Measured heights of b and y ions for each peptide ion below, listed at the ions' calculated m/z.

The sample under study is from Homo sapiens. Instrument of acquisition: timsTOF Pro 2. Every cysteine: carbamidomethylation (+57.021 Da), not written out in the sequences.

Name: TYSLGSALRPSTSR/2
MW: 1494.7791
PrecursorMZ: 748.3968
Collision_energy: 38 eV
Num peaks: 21
262.151 29 y2
265.118 32 b2
352.150 59 b3
363.199 15 y3
450.231 23 y4
465.234 19 b4
522.256 4 b5
547.283 100 y5
609.288 31 b6
680.325 17 b7
703.385 54 y6
793.409 4 b8
816.469 27 y7
887.506 31 y8
949.510 61 b9
974.538 32 y9
1031.559 36 y10
1133.595 25 b11
1144.643 36 y11
1231.675 17 y12
1321.675 17 b13

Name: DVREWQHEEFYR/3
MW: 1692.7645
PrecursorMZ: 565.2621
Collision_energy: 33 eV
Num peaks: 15
338.182 54 y2
343.666 89 b5++
371.204 64 b3
440.701 63 y6++
476.225 73 b7++
485.251 37 y3
500.246 39 b4
540.747 61 b8++
614.293 80 y4
686.326 73 b5
740.342 54 y10++
743.336 100 y5
814.384 8 b6
880.395 25 y6
1008.453 29 y7

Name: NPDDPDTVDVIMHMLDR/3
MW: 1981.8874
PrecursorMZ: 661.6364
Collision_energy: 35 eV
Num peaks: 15
336.168 47 y5++
403.230 45 y3
442.157 30 b4
507.765 37 y8++
534.270 18 y4
614.812 41 y10++
665.336 36 y11++
671.329 21 y5
722.850 39 y12++
771.376 100 y13++
802.370 28 y6
828.890 38 y14++
915.454 70 y7
1014.522 16 y8
1129.549 14 y9

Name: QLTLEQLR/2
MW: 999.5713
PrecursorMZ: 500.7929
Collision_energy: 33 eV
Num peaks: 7
288.203 23 y2
343.198 26 b3
416.262 23 y3
545.304 56 y4
658.388 60 y5
759.436 100 y6
872.520 22 y7

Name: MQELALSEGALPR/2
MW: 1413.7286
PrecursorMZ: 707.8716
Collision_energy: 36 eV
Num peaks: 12
272.172 100 y2
385.256 17 y3
389.149 77 b3
502.233 61 b4
513.314 9 y5
573.270 52 b5
642.357 22 y6
729.389 70 y7
842.473 21 y8
913.510 92 y9
1026.594 14 y10
1155.637 50 y11

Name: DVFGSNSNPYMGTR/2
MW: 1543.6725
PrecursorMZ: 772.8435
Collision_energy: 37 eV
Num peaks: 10
333.188 100 y3
419.193 89 b4
464.229 82 y4
707.299 11 b7
724.345 93 y6
838.388 32 y7
925.420 40 y8
1039.463 21 y9
1126.495 79 y10
1183.516 34 y11

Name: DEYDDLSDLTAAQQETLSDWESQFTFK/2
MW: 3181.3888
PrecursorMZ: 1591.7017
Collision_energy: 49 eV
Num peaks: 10
395.229 67 y3
542.297 81 y4
670.356 27 y5
751.278 20 b6
953.337 38 b8
1072.510 19 y8
1167.469 19 b10
1187.537 27 y9
1274.569 61 y10
1309.543 100 b12

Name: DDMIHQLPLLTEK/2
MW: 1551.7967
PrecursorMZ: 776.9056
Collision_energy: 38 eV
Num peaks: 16
231.061 100 b2
362.102 89 b3
377.203 42 y3
475.186 57 b4
490.287 75 y4
603.371 48 y5
612.245 54 b5
700.424 36 y6
740.303 45 b6
813.508 46 y7
853.387 32 b7
1063.524 18 b9
1078.625 31 y9
1176.608 15 b10
1191.710 38 y10
1406.698 31 b12